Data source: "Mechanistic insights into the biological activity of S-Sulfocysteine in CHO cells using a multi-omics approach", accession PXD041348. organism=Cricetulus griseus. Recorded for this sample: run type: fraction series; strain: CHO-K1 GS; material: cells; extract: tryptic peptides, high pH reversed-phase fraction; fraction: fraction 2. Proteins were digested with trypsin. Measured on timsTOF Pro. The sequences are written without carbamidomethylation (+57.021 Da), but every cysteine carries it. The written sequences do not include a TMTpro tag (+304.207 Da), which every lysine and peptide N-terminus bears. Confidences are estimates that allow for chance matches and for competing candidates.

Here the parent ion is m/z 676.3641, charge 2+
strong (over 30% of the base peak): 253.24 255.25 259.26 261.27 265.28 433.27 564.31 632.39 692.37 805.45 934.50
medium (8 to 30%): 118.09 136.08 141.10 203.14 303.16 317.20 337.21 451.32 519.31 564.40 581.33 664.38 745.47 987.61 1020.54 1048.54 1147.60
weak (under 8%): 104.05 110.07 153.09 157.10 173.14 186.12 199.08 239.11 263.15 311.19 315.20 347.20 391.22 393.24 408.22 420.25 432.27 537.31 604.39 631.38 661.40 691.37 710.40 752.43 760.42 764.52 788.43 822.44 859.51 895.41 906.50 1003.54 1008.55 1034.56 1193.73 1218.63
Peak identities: [(692.37, "b3"), (934.50, "b5"), (564.31, "b2"), (433.27, "b1"), (805.45, "b4"), (1048.54, "b6"), (664.38, "a3"), (1147.60, "b7"), (118.09, "y1"), (1020.54, "a6"), (104.05, "imm(M)"), (906.50, "a5"), (788.43, "y7")]
Matches:
* QMQLENVSV (99%)
Elemental formula: C51[13C]7H99N13[15N]2O19S
Calculated monoisotopic mass: 1350.7138 Da
Matched intensity: 30%
Bonds covered: 8 of 8
Specificity: one end was not made by the enzyme
Order taken from the database: none